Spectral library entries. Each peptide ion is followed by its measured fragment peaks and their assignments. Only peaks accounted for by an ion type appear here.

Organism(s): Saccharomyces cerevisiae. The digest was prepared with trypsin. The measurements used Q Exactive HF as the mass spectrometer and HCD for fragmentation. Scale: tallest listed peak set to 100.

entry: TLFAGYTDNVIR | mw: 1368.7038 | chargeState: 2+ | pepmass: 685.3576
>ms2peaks
    112.087 2 [imm(R-17)]
    120.081 68 [imm(F)]
    136.075 16 [imm(Y)]
    158.092 2 [y1-17]
    175.118 21 [y1]
    186.124 2 [int NV-28]
    187.143 100 [a2]
    191.117 15 [int FA-28]
    193.096 4 [int GY-28]
    197.129 1 [b2-18]
    213.159 1 [int VI]
    214.119 3 [int NV]
    215.138 43 [b2]
    219.112 12 [int FA]
    221.091 2 [int GY]
    230.077 2 [int DN]
    233.165 3 [int LF-28]
    261.159 2 [int LF]
    265.118 1 [int YT]
    271.174 4 [y2-17]
    276.132 5 [int FAG]
    288.202 4 [y2]
    292.128 1 [int AGY]
    327.200 1 [int NVI]
    329.143 1 [int DNV]
    331.124 4 [int TDN]
    344.195 2 [b3-18]
    362.205 6 [b3]
    370.244 1 [y3-17]
    387.269 2 [y3]
    430.190 2 [int TDNV]
    437.166 1 [int GYTD]
    484.287 3 [y4-17]
    501.313 30 [y4]
    599.312 2 [y5-17]
    616.339 6 [y5]
    717.387 17 [y6]
    880.449 9 [y7]
    919.452 2 [y8-18]
    937.471 39 [y8]
    990.488 1 [y9-18]
    1008.508 29 [y9]
    1155.574 21 [y10]
Certainty: 99%

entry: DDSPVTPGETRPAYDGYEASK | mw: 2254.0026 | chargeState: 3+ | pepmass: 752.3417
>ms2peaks
    157.096 7 [int SP-28]
    159.077 5 [int AS]
    169.133 42 [int PV-28]
    173.128 5 [int VT-28]
    185.092 9 [int SP]
    197.128 35 [int PV]
    199.107 5 [int TP]
    201.122 11 [int VT]
    203.066 12 [a2]
    216.133 7 [y2-18]
    231.060 37 [b2]
    234.144 28 [y2]
    256.127 4 [int TPG]
    280.165 9 [int PVT-18]
    298.175 28 [int PVT]
    300.082 9 [b3-18]
    305.181 20 [y3]
    318.092 8 [b3]
    397.134 10 [b4-18]
    415.146 5 [b4]
    434.222 8 [y4]
    514.211 5 [b5]
    541.269 6 [int PGETR]
    597.247 4 [b6-18]
    615.269 5 [b6]
    654.310 18 [y6]
    679.316 11 [y12^2+]
    734.847 5 [b14-18^2+]
    735.337 6 [b14-17^2+]
    772.348 10 [y14^2+]
    811.871 9 [y15-18^2+]
    820.880 100 [y15^2+]
    862.386 6 [y16-18^2+]
    871.403 40 [y16^2+]
    912.422 6 [y17-17^2+]
    920.931 11 [y17^2+]
    969.458 11 [y18^2+]
    1100.474 8 [y10]
    1640.723 8 [y15]
Certainty: 99%

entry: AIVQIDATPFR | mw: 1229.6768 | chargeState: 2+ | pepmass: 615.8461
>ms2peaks
    86.097 100 [imm(L/I)]
    88.040 4 [imm(D)]
    101.071 19 [imm(Q)]
    112.088 4 [imm(R-17)]
    120.081 24 [imm(F)]
    157.133 97 [a2]
    158.092 8 [y1-17]
    175.119 41 [y1]
    185.128 87 [b2]
    185.165 5 [int IV-28]
    187.071 4 [int DA]
    200.139 5 [int VQ-28]
    201.123 13 [int ID-28]
    213.160 4 [int IV]
    214.154 9 [int QI-28]
    217.134 8 [int PF-28]
    228.134 47 [int VQ]
    229.118 8 [int ID]
    242.150 5 [int QI]
    245.128 12 [int PF]
    284.196 13 [b3]
    300.157 4 [int IDA]
    305.161 7 [y2-17]
    341.220 5 [int IVQ]
    357.176 5 [int QID]
    402.213 41 [y3-17]
    419.238 28 [y3]
    465.246 10 [y8-18^2+]
    503.258 4 [y4-17]
    520.289 13 [y4]
    573.313 8 [y5-18]
    591.325 67 [y5]
    706.351 51 [y6]
    819.433 47 [y7]
    929.474 5 [y8-18]
    930.472 15 [y8-17]
    947.493 27 [y8]
    1046.563 14 [y9]
Certainty: 99%

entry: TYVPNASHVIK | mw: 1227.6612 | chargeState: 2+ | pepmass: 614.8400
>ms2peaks
    86.097 34 [imm(L/I)]
    87.056 5 [imm(N)]
    101.108 2 [imm(K)]
    110.072 24 [imm(H)]
    129.103 39 [y1-18]
    130.087 8 [y1-17]
    136.076 29 [imm(Y)]
    147.113 15 [y1]
    237.124 100 [a2]
    260.198 4 [y2]
    265.119 47 [b2]
    283.140 4 [int PNA]
    324.167 5 [int SHV]
    370.175 3 [int PNAS]
    395.207 3 [int ASHV]
    433.251 8 [y8^2+]
    496.328 4 [y4]
    507.232 17 [int PNASH]
    583.361 3 [y5]
    606.304 21 [int PNASHV]
    654.397 4 [y6]
    768.436 7 [y7]
    865.493 20 [y8]
Certainty: 99%

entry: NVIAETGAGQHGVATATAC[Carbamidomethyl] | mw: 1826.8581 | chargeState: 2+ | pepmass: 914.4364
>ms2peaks
    133.043 9 [imm(C(cam))]
    179.048 67 [y1]
    186.123 100 [a2]
    214.119 74 [b2]
    250.085 28 [y2]
    284.196 16 [int VIA]
    309.191 6 [b3-18]
    314.169 3 [int IAE]
    327.204 29 [b3]
    351.134 4 [y3]
    365.193 5 [int HGVA]
    380.168 3 [int GQHG]
    398.239 8 [b4]
    887.398 6 [y9]
    1135.546 8 [b12]
    1305.648 8 [b14]
    1501.658 4 [y16]
Certainty: 99%

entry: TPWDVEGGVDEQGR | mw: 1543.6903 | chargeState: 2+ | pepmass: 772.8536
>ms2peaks
    158.093 8 [y1-17]
    159.091 90 [imm(W)]
    171.113 51 [a2]
    175.119 34 [y1]
    199.108 27 [b2]
    232.141 6 [y2]
    256.147 17 [int PW-28]
    284.139 23 [int PW]
    302.114 23 [int WD]
    360.199 18 [y3]
    385.187 12 [b3]
    399.166 62 [int PWD]
    489.241 44 [y4]
    498.238 9 [int PWDV]
    500.214 47 [b4]
    571.290 11 [a5]
    581.270 6 [b5-18]
    599.282 11 [b5]
    604.267 17 [y5]
    627.278 5 [int PWDVE]
    703.337 8 [y6]
    722.331 9 [y13^2+]
    728.329 5 [b6]
    760.358 19 [y7]
    817.380 97 [y8]
    928.414 17 [y9-18]
    946.422 100 [y9]
    1045.492 60 [y10]
    1160.519 78 [y11]
    1346.596 44 [y12]
Certainty: 99%